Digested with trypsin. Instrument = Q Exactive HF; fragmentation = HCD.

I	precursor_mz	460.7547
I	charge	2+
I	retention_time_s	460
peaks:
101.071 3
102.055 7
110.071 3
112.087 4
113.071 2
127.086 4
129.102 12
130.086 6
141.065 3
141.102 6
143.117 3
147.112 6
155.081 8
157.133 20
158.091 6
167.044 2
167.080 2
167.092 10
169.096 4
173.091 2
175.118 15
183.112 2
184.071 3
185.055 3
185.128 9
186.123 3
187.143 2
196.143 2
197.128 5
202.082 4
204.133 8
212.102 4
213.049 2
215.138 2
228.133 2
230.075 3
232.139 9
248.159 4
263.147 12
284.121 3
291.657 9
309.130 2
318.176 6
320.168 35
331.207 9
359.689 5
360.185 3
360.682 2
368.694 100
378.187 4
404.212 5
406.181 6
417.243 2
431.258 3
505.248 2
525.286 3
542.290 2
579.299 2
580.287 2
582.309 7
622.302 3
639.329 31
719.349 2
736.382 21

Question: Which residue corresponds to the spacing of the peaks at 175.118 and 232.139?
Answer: gap=57.021; residue=glycine (G); residue mass=57.021

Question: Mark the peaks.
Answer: y7²⁺ 368.694, y6²⁺ 320.168, y6 639.329, y7 736.382, a2 157.133, y1 175.118, y4²⁺ 263.147, y5²⁺ 291.657, y3 331.207, y2 232.139, b2 185.128, int PG 155.081, y5 582.309, int PGGH(+57.02) 406.181, y1-NH3 158.091, int AP-CO 141.102, y8²⁺ 404.212, int AP 169.096, int PG-CO 127.086, R-NH3 immonium 112.087, int PGG 212.102, y7-NH3²⁺ 360.185, y4 525.286, H immonium 110.071, y6-NH3 622.302, int PGGH(+57.02)V 505.248, int GGH(+57.02) 309.130, y7-NH3 719.349

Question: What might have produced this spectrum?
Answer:
#1 LAPGGH(+57.02)VGR - highly likely

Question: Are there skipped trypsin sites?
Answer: It has none.

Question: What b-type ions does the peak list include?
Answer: b2.